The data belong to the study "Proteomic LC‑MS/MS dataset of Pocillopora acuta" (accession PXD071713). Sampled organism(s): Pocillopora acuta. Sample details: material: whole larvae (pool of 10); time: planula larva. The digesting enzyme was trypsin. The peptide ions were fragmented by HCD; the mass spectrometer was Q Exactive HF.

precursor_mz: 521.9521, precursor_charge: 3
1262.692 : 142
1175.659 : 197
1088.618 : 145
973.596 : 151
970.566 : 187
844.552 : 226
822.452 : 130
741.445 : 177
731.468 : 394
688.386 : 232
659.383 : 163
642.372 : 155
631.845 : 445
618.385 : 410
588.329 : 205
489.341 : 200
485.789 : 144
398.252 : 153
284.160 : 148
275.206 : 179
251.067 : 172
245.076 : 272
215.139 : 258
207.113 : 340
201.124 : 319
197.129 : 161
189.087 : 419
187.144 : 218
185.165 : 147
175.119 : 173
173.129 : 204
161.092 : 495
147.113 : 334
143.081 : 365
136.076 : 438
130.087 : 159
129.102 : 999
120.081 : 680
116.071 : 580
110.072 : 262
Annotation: y1+ +K = 147.113; y2+ +K = 275.206; y4+ +TI = 489.341; y5+ +E = 618.385; y6+ +L = 731.468; y7+ +L = 844.552; y8+ +E = 973.596; y9+ +D = 1088.618; y10+ +S = 1175.659; y10++ = 588.329; y11+ +S = 1262.692; y11++ = 631.845; y12++ +L = 688.386; b2+ +ST = 189.087; y1-H2O+ = 129.102; y1-NH3+ = 130.087; b3-H2O+ = 284.160; a2+ = 161.092; internal-LS-CO = 173.129; internal-TL-CO = 187.144; internal-TL-H2O = 197.129; internal-LS = 201.124; internal-TL = 215.139; internal-DE = 245.076
Best candidate: STLSSDELLETIKK 0.99
Modified residues: none | Calculated monoisotopic mass: 1562.8403 Da | Precursor mass error: -3.7 ppm | Intensity explained: 62% | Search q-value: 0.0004 | Residues the ladder does not order: S1-T2, T11-I12